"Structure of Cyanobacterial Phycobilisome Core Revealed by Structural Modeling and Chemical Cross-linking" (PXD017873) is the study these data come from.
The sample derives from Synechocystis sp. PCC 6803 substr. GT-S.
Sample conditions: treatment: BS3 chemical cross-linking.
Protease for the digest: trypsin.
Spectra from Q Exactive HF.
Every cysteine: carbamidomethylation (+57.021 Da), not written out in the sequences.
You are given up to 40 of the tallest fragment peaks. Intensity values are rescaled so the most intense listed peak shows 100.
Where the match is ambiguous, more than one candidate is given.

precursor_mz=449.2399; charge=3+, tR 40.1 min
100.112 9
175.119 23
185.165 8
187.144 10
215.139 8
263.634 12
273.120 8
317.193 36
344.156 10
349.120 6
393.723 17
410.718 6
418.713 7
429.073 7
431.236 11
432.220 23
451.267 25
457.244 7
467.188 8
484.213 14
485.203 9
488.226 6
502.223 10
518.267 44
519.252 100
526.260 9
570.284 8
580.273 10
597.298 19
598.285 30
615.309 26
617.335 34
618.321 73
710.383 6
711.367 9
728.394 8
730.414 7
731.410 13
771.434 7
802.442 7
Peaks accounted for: 175.119 (y1 +R), 317.193 (y3 +AA), 432.220 (y4 +N(deam)), 519.252 (y5 +S), 618.321 (y6 +V), 731.410 (y7 +I), 802.442 (y8 +A), 215.139 (b2 +IT), 457.244 (b5 +GNA), 615.309 (b7 +SA), 728.394 (b8 +I), 502.223 (y5-NH3), 526.260 (b6-H2O), 597.298 (b7-H2O), 598.285 (b7-NH3), 710.383 (b8-H2O), 711.367 (b8-NH3), 187.144 (a2), 273.120 (TGN internal), 344.156 (TGNA internal)
Best candidate: ITGNASAIVSN(deam)AAR 98%
Modified residues: deamidation on N11; Chemical formula: C55H96N18O21; Intensity explained: 63%; Protein: C-phycocyanin beta subunit (cpcB, Q54714); Measured neutral mass: 1344.698 Da; Order taken from the database: I1-T2, G3-A5